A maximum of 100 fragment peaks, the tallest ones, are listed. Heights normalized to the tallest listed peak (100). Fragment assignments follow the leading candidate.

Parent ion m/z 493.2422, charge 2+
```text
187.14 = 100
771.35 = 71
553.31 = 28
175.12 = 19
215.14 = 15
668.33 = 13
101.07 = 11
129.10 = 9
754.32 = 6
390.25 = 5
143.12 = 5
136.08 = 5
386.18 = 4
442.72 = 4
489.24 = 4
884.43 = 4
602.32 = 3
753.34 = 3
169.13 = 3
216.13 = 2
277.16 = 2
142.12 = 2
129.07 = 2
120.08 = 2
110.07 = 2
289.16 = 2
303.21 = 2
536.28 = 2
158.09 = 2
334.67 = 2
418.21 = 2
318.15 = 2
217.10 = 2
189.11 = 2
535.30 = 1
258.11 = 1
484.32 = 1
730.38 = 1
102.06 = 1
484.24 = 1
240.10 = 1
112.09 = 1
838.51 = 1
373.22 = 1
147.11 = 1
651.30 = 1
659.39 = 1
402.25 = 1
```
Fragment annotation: {"175.12": "y1", "303.21": "y2", "390.25": "y3", "553.31": "y4", "277.16": "y4(2+)", "668.33": "y5", "334.67": "y5(2+)", "771.35": "y6", "386.18": "y6(2+)", "884.43": "y7", "442.72": "y7(2+)", "215.14": "b2", "318.15": "b3", "158.09": "y1-NH3", "373.22": "y3-NH3", "535.30": "y4-H2O", "536.28": "y4-NH3", "651.30": "y5-NH3", "753.34": "y6-H2O", "754.32": "y6-NH3", "187.14": "a2", "484.24": "parent-H2O(2+)", "189.11": "internal LC-CO", "216.13": "internal SK", "217.10": "internal LC", "112.09": "imm. R-NH3", "136.08": "imm. Y"}
Rank 1: TLCDYSKR [99%]
Modified residues: none
Calculated mass: 984.4699 Da
Explained intensity: 84%
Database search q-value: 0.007
Neutral mass: 984.470 Da
Order not fixed by the main ion series: none

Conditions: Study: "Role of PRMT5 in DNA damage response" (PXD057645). In terms of species, the sample is from Homo sapiens. Protein reduced with 5 mM TCEP, alkylated with 50 mM iodoacetamide, trypsin digested (1:50, 16 h, 37 °C), C18 desalted, resuspended in 2% acetonitrile/0.1% formic acid; LC-MS/MS on Orbitrap Exploris 240. Peptides were generated by digestion with trypsin. The instrument in this experiment was Orbitrap Exploris 240; ions were fragmented by HCD.